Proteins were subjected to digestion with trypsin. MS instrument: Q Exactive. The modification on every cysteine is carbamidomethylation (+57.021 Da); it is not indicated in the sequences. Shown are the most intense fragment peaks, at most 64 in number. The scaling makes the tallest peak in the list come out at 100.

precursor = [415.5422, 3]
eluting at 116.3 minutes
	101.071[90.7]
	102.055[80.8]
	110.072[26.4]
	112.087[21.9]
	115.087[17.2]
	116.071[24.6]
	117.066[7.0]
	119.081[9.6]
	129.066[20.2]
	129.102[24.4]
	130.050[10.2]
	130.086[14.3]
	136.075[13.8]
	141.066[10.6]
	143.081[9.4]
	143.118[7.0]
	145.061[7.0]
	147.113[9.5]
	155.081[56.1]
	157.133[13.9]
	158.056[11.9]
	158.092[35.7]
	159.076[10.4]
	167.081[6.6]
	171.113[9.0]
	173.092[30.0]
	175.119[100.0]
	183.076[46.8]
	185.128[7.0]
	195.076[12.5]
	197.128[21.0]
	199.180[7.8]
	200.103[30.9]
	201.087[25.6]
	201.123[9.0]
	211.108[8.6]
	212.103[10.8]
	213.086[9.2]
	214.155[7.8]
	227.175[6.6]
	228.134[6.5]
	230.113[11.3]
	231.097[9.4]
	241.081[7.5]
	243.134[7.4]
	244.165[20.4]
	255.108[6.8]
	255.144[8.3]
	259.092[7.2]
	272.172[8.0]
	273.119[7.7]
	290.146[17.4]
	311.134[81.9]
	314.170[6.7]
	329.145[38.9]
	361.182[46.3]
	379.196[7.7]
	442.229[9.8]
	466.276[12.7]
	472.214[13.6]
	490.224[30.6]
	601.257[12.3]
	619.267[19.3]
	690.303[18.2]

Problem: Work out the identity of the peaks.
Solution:
175.119 → y1+ +R
290.146 → y2+ +D
361.182 → y3+ +A
490.224 → y4+ +E
619.267 → y5+ +E
690.303 → y6+ +A
201.087 → b2+ +EA
329.145 → b3+ +Q
442.229 → b4+ +L
158.092 → y1-NH3+
273.119 → y2-NH3+
472.214 → y4-H2O+
601.257 → y5-H2O+
183.076 → b2-H2O+
311.134 → b3-H2O+
102.055 → a1+
173.092 → a2+
157.133 → int. LA-CO
185.128 → int. LA
199.180 → int. LL-CO
200.103 → int. AQ
227.175 → int. LL
231.097 → int. EE-CO
241.081 → int. EE-H2O
259.092 → int. EE
314.170 → int. LAE
101.071 → Imm-Q
112.087 → Imm-R-NH3

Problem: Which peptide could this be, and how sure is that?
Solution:
#1 EAQLLAEEADR [very strong]

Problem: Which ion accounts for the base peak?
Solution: It is y1+ at m/z 175.119: the last residue (R), charge 1+.

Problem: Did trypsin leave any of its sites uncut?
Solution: There are none.

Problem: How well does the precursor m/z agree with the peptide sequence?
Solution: From the calculated m/z, 415.5421, an error of +0.3 ppm follows.